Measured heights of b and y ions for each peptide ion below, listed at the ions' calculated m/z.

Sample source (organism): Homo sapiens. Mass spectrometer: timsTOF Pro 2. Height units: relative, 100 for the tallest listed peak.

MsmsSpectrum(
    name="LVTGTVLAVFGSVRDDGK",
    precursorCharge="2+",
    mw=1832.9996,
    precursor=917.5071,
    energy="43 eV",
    mz=[371.229,472.277,571.345,684.429,689.358,755.466,776.390,833.411,854.535,980.480,1001.603,1058.625,1079.548,1150.585,1263.669,1362.738],
    intensity=[63.7,36.9,72.0,36.9,31.0,32.2,13.1,26.2,32.7,62.5,38.1,39.9,55.4,100.0,75.0,19.0],
    ann=["b4","b5","b6","b7","y6","b8","y7","y8","b9","y9","b10","b11","y10","y11","y12","y13"]
)

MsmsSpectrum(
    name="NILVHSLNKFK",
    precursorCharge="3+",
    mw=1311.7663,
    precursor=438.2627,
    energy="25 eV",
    mz=[294.181,368.721,437.251,486.785,536.319,543.327,599.869,649.403,664.378,736.435,777.462,873.494,972.562],
    intensity=[45.0,50.0,55.0,43.2,32.7,95.7,46.8,28.4,22.3,100.0,21.9,21.9,21.6],
    ann=["y2","y6^2+","y7^2+","y8^2+","y4","y9^2+","y10^2+","y5","b6","y6","b7","y7","y8"]
)

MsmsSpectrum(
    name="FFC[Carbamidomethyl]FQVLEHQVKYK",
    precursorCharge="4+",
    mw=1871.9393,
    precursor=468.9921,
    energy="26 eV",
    mz=[295.144,310.176,401.732,438.271,455.175,466.253,522.795,572.330,602.243,636.359,665.398,718.345,730.302,802.457,931.500,1044.584],
    intensity=[85.4,93.7,94.5,100.0,76.4,80.0,60.0,85.4,36.4,19.1,69.1,51.8,49.1,32.7,52.7,52.7],
    ann=["b2","y2","y6^2+","y3","b3","y7^2+","y8^2+","y9^2+","b4","y10^2+","y5","b11^2+","b5","y6","y7","y8"]
)

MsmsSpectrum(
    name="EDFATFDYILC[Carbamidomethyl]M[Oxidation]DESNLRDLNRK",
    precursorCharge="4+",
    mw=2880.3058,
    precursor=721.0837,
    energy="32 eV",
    mz=[392.145,622.839,680.352,753.870,826.325,833.885,890.427,946.969,989.389,1028.501,1102.473],
    intensity=[100.0,61.1,71.9,54.5,38.8,57.0,63.6,83.4,43.8,82.7,72.7],
    ann=["b3","y10^2+","y11^2+","y12^2+","b7","y13^2+","y14^2+","y15^2+","b8","y16^2+","b9"]
)

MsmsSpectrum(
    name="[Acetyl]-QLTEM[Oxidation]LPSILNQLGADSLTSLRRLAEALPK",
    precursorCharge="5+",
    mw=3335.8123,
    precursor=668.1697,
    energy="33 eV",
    mz=[244.166,428.287,557.329,835.483,871.002,899.513,956.055,1020.084,1077.105,1133.647,1233.706],
    intensity=[36.9,35.8,63.1,63.1,60.8,100.0,69.9,35.2,66.5,42.0,25.6],
    ann=["y2","y4","y5","y15^2+","y16^2+","y17^2+","y18^2+","y19^2+","y20^2+","y21^2+","y23^2+"]
)

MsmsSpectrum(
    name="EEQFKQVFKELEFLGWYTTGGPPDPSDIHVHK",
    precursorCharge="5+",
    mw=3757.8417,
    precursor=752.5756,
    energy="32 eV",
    mz=[383.240,466.751,534.219,621.317,649.828,662.314,678.339,728.863,748.410,768.391,779.386,790.373,860.918,889.441,898.467,926.978,932.495,1020.017,1047.522,1101.549,1144.575,1152.073],
    intensity=[51.4,71.4,60.6,86.9,70.3,36.0,93.2,67.4,61.1,18.9,98.3,52.0,100.0,34.9,34.9,56.6,50.3,39.4,32.6,69.7,24.0,71.4],
    ann=["y3","y8^2+","b4","y11^2+","y12^2+","b5","y13^2+","y14^2+","y6","b12^2+","y15^2+","b6","y16^2+","b7","b14^2+","b15^2+","y8","b16^2+","y9","b17^2+","y10","b18^2+"]
)

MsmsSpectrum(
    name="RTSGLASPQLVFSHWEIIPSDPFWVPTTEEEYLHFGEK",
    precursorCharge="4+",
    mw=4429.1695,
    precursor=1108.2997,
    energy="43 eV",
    mz=[617.304,790.367,955.500,1012.042,1022.494,1055.002,1110.627,1112.515,1161.598,1283.658,1382.163,1426.232,1579.728],
    intensity=[50.4,59.3,100.0,44.4,67.4,81.5,59.3,36.3,40.0,54.1,98.5,74.8,45.9],
    ann=["y5","y13^2+","b17^2+","b18^2+","y8","y17^2+","b11","y18^2+","b21^2+","b23^2+","y23^2+","b25^2+","y13"]
)

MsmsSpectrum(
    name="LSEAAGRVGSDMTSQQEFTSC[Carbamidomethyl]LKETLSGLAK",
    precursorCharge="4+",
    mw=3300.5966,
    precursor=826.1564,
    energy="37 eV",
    mz=[330.166,401.203,472.240,473.782,475.287,522.259,587.780,610.339,638.304,653.855,681.820,685.363,745.849,777.913,784.431,818.462,841.453,842.435,874.399,906.464,928.485,946.557,970.493,1014.009,1043.512,1059.641,1064.533,1130.053,1174.552,1219.672,1275.600,1306.703,1309.128,1357.623,1362.632,1490.690],
    intensity=[44.7,54.8,34.1,48.9,44.7,61.8,59.4,48.9,98.1,59.9,70.9,36.9,54.8,43.8,42.4,34.6,21.2,100.0,21.7,43.8,26.7,20.7,43.3,50.2,37.3,11.1,62.7,53.5,21.7,29.5,9.2,15.7,50.7,11.1,36.4,47.5],
    ann=["b3","b4","b5","y9^2+","y5","b11^2+","b12^2+","y11^2+","b13^2+","y12^2+","b14^2+","b7","b15^2+","y14^2+","b8","y8","b9","y15^2+","b17^2+","y16^2+","b10","y9","y17^2+","y18^2+","b11","y10","y19^2+","y20^2+","b12","y11","b13","y12","y24^2+","b25^2+","b14","b15"]
)

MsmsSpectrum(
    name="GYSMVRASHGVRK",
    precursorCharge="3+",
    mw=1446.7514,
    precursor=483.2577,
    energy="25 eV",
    mz=[455.770,505.304,570.825,596.363,614.341,754.432,852.403],
    intensity=[83.6,84.4,7.8,68.0,100.0,53.9,29.7],
    ann=["y8^2+","y9^2+","y10^2+","y5","y11^2+","y7","b8"]
)

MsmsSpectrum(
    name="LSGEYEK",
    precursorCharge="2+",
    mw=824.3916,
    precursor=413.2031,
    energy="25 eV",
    mz=[258.145,276.155,439.219,550.251,568.261,625.283,712.315],
    intensity=[45.3,50.0,18.4,57.6,100.0,57.1,85.4],
    ann=["b3","y2","y3","b5","y4","y5","y6"]
)

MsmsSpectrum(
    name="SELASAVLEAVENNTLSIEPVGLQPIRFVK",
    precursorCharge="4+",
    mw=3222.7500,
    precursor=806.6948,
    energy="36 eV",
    mz=[330.166,401.203,488.235,559.272,627.390,748.453,759.488,771.425,791.969,887.546,971.504,1013.078,1127.134],
    intensity=[69.9,90.4,25.7,60.3,100.0,59.6,66.9,32.3,89.7,48.5,44.1,53.7,41.9],
    ann=["b3","b4","b5","b6","y11^2+","y13^2+","y6","b8","y14^2+","y7","b10","y18^2+","y20^2+"]
)